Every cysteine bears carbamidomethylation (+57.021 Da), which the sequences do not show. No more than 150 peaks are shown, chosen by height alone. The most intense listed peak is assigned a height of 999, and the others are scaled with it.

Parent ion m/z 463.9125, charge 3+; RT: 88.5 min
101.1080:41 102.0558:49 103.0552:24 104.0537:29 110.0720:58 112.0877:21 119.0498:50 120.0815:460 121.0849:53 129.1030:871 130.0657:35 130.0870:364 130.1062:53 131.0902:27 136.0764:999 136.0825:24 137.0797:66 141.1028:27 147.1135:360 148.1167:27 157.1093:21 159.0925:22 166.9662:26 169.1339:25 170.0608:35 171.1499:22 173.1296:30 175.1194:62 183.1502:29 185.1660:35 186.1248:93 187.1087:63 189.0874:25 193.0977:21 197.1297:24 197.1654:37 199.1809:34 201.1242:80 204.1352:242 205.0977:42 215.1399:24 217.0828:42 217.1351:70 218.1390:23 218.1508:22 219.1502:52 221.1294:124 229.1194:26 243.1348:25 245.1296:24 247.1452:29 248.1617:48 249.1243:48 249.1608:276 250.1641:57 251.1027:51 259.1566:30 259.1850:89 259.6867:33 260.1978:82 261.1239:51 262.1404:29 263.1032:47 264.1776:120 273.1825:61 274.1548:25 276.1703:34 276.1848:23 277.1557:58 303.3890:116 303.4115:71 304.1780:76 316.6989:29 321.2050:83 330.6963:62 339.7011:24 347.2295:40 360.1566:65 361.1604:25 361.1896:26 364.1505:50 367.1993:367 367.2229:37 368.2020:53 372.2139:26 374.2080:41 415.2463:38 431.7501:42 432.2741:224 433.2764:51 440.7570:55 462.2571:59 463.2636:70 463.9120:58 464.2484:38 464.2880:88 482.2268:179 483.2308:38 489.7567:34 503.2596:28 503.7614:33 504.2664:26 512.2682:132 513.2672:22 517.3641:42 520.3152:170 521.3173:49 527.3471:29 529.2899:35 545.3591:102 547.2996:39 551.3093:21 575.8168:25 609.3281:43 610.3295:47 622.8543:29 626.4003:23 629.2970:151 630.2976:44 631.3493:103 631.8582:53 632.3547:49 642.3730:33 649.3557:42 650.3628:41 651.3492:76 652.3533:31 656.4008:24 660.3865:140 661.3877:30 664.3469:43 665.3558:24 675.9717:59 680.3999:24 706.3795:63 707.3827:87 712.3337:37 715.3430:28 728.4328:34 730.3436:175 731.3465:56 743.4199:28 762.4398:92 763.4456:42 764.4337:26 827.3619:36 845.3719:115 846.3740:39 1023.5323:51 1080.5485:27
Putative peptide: RFKLDTFDYGK
Assignment confidence: 99%
Modifications: none | Molecular formula: C65H96N16O18 | Explained intensity: 62% | Source protein: ATPase family AAA domain-containing protein 3A homolog (bor, Q9VEX6) | Residues: 509-519 | Taxon: Drosophila melanogaster | Observed mass: 1388.716 Da | Order not fixed by the main ion series: R1-F2
Peak labels: immonium Y (136.08); y1-H2O (129.10); immonium F (120.08); y3 (367.20); y1-NH3 (130.09); y1 (147.11); y2 (204.14); b3 (432.27); y4 (482.23); y6 (730.34); y5 (629.30); b5 (660.39); b8^2 (512.27); TF-CO internal (221.13); b4-H2O^2 (264.18); y7 (845.37); b4 (545.36); y2-H2O (186.12); LD-CO internal (201.12); b2 (304.18); immonium Y M+1 (137.08); y2-NH3 (187.11); b5^2 (330.70); b4^2 (273.18); precursor^3 (463.91); y6 M+1 (731.35); y1-H2O M+1 (130.11); immonium F M+1 (121.08); y3 M+1 (368.20); b3 M+1 (433.28); b8 (1023.53); DTF internal (364.15); TF internal (249.12); FD internal (263.10); y5 M+1 (630.30); a4 (517.36); DT internal (217.08); immonium K (101.11); y7 M+1 (846.37); precursor^3 M+1 (464.25); b3-NH3 (415.25); y4 M+1 (483.23); y6-H2O (712.33); y7-H2O (827.36); FK internal (276.17); b8-H2O^2 M+1 (503.76); b5-H2O (642.37); b5 M+1 (661.39); b4-H2O (527.35); b8-H2O^2 (503.26); b6-H2O (743.42); y1-NH3 M+1 (131.09); y1 M+1 (148.12); b8-H2O^2 M+2 (504.27); b6-H2O^2 (372.21); LD internal (229.12); DT-CO internal (189.09); a2 (276.18); immonium R-NH3 (112.09)

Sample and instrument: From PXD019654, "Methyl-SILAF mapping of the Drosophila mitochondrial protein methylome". The sample is from Drosophila melanogaster. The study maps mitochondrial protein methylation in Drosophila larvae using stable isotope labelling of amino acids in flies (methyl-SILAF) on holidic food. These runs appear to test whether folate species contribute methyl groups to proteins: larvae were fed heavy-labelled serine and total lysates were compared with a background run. Protease: trypsin. Fragmentation was done with HCD.